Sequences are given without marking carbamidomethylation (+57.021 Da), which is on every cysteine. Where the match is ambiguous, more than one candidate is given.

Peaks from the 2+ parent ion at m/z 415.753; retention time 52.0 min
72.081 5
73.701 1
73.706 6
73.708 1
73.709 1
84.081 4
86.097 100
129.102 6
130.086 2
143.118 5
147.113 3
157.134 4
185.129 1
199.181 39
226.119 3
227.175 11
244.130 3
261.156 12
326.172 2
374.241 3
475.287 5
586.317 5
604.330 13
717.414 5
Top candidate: LLETINK
Probability: 0.85
Alternatives: LIETINK, probability 0.10
I/L variants: identical fragment masses.
Molecular formula: C37H67N9O12
Monoisotopic mass: 829.4909 Da
Intensity explained: 88%
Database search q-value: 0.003
Precursor neutral mass: 829.491 Da
Order taken from the database: none
Labelled peaks (top candidate):
84.081  Imm-K-NH3
86.097  Imm-L/I
129.102  y1-H2O+
130.086  y1-NH3+
147.113  y1+
199.181  a2+
227.175  b2+
244.130  y2-NH3+
261.156  y2+
374.241  y3+
475.287  y4+
586.317  y5-H2O+
604.330  y5+
717.414  y6+

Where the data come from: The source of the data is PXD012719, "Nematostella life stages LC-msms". Sample source (organism): Nematostella vectensis. Proteins were proteolysed with trypsin. The fragmentation method was HCD, and the measurements were made on Q Exactive.